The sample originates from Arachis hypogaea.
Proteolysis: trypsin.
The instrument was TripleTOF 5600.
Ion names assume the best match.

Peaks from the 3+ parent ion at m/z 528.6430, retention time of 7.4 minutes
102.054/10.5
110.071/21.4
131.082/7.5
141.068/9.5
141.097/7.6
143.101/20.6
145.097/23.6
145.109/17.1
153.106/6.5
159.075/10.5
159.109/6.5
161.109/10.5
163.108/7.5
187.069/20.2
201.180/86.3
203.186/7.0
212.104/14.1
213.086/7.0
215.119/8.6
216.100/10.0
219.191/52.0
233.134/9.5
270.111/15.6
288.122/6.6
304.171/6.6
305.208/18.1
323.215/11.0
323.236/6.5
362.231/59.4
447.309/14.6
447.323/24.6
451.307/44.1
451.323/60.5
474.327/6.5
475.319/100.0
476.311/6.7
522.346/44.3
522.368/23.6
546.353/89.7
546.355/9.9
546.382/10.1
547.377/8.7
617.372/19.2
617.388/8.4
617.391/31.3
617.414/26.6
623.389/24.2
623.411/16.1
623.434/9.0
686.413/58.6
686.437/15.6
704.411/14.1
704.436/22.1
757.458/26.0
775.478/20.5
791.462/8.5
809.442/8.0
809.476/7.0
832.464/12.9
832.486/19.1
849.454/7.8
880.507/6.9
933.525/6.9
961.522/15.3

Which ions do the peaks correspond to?
imm. E at 102.054, internal SAG at 216.100, internal GET-H2O at 270.111, internal GET at 288.122, b1 at 362.231, a2 at 447.323, y1 at 451.323, b2 at 475.319, y2 at 522.346, b3 at 546.355, b4 at 617.391, y3 at 623.411, b5-H2O at 686.413, b5 at 704.436, b6-H2O at 757.458, y5-H2O at 791.462, y5 at 809.476, b7 at 832.486, y6 at 880.507, b8 at 961.522

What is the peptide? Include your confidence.
[+304.2054]-GLAASAGETAK[+304.2054]
Conf.: 0.99
Alternatives: none in contention

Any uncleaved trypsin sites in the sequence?
Count: 0.

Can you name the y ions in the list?
y1, y2, y3, y5 and y6.